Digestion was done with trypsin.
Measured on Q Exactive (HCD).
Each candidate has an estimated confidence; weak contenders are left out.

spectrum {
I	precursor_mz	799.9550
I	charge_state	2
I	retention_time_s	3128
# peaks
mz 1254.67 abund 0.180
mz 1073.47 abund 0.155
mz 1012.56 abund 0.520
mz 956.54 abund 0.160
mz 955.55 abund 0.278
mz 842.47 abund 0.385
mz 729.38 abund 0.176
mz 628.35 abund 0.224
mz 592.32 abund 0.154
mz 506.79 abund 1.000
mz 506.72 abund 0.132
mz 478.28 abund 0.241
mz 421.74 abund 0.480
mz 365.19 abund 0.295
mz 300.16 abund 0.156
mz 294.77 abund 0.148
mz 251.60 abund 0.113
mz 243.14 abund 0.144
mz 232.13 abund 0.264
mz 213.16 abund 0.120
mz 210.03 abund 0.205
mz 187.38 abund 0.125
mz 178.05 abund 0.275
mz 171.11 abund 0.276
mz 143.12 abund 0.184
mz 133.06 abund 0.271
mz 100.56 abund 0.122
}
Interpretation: HLHNLNLIGIEIVN - 99%
Mods: none
Chemical formula: C72H119N21O20
Theoretical neutral mass: 1597.8940 Da
Share of listed intensity explained: 73%
Bond coverage: 7 of 13
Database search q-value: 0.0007
Measured neutral mass: 1597.895 Da
Stretches of unproven order: H1-N6, I10-E11
Fragment assignments: y1 133.06, internal IG-CO 143.12, internal IG 171.11, internal IV 213.16, y2 232.13, internal IE 243.14, internal GIE 300.16, internal LHN 365.19, b7++ 421.74, b8++ 478.28, b9++ 506.79, b6 729.38, b7 842.47, b8 955.55, b9 1012.56, b11 1254.67